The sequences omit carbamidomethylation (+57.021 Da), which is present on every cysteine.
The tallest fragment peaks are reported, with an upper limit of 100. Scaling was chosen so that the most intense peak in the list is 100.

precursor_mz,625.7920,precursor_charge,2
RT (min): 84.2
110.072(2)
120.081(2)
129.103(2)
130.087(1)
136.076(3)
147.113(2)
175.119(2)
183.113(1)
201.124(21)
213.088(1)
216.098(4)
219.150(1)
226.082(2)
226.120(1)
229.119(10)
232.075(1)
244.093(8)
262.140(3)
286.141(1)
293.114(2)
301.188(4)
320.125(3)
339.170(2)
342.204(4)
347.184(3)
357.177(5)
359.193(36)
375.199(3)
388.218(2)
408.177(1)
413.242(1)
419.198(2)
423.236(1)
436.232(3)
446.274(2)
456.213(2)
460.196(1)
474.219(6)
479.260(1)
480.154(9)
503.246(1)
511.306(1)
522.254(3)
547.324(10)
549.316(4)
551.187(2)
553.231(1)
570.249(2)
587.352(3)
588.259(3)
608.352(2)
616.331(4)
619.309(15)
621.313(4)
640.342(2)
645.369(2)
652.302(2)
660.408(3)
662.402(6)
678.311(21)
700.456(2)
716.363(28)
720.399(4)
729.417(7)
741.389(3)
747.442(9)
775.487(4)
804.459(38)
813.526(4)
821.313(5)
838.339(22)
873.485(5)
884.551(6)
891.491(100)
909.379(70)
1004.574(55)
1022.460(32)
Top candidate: DIIACGFDPDK [high]
Mods: only the fixed ones | Precursor mass error: +3.6 ppm | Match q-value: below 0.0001 | Measured neutral mass: 1249.569 Da | Residues whose order the peaks leave open: D1-I2, G6-F7
Assignments:
mz,ion
120.081,F immonium
129.103,y1-H2O
130.087,y1-NH3
147.113,y1
201.124,a2
229.119,b2
262.140,y2
320.125,internal-GFD
342.204,b3
359.193,y3
413.242,b4
456.213,y4-H2O
474.219,y4
480.154,internal-CGFD
678.311,y6
821.313,y7-NH3
838.339,y7
909.379,y8
1022.460,y9
Probably mixed in: NELSGSLTGLTR (2+), giving y1 175.119, b2 244.093, b3 357.177, y4 446.274, y5 547.324, b6 588.259, y6 660.408, y7 747.442, y8 804.459, y9 891.491, y10 1004.574

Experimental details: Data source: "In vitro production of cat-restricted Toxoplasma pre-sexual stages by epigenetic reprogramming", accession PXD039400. Species listed for the study: Homo sapiens and Toxoplasma gondii RH. Recorded for this sample: strain: RH AP2XII-1 mAID / AP2XI-2 mAID; material: infected human foreskin fibroblast cells; genotype: AP2XII-1 and AP2XI-2 conditional double knockdown (auxin-inducible degron); treatment: indole-3-acetic acid (AP2 depletion); time: 48 h; medium: DMEM with 10% fetal bovine serum. Proteins were proteolysed with trypsin. Source instrument: Q Exactive HF.